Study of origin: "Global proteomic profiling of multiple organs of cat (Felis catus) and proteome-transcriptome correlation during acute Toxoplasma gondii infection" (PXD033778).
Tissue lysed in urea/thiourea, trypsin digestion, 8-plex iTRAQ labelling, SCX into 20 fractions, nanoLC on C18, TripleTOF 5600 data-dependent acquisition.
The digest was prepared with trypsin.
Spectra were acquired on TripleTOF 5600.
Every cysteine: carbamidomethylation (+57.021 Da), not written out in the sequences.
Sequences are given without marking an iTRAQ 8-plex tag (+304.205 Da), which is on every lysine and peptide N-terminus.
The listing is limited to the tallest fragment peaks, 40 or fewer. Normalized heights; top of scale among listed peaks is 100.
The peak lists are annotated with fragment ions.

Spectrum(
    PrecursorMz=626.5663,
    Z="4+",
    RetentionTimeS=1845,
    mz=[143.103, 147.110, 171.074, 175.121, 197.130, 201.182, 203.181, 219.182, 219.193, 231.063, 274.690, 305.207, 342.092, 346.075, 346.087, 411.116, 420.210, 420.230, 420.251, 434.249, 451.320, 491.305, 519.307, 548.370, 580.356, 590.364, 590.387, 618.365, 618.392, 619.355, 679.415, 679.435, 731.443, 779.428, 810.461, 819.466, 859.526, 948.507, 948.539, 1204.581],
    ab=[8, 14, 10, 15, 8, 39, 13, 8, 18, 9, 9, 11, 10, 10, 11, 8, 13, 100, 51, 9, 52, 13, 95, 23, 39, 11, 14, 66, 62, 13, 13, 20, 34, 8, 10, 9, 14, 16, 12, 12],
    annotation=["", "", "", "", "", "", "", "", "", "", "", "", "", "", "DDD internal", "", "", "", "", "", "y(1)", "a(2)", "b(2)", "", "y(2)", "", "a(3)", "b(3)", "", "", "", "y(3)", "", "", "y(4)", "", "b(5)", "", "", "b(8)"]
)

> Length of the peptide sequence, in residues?
Peptide length = 16 residues.

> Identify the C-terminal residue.
Lysine (K)

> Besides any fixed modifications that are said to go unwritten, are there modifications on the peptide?
No, nothing to report.

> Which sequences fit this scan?
DVVIQDDDVECTMVEK - 99%

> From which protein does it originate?
Protein kinase C (PRKCA, A0ABI7X0T1), residues 477 to 492 (shared; other genes: 1).

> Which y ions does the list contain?
y1, y2, y3 and y4.

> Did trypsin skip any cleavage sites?
None present.

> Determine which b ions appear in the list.
b2, b3, b5 and b8.